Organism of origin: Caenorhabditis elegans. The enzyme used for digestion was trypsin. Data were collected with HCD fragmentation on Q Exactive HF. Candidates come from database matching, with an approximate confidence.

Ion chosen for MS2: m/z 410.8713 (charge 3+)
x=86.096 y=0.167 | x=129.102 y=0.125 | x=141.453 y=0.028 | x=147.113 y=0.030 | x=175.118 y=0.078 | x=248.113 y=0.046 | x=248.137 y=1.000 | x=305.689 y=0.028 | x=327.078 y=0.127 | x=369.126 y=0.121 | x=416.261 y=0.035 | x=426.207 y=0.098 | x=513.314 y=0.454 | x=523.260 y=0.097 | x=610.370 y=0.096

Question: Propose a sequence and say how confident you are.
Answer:
1) REAS(ph)PPPGLAR (0.99)

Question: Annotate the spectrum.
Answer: 86.096 (imm L/I); 175.118 (y1); 305.689 (y6(2+)); 416.261 (y4); 426.207 (b4-H3PO4); 513.314 (y5); 523.260 (b5-H3PO4); 610.370 (y6)

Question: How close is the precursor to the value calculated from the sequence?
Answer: Error +0.2 ppm vs. calculated m/z 410.8712.

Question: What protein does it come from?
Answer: CCR4-NOT transcription complex subunit 4 (ntl-4, W6RTE4), residues 467 to 477.

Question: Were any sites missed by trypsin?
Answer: 1 in total, after R1.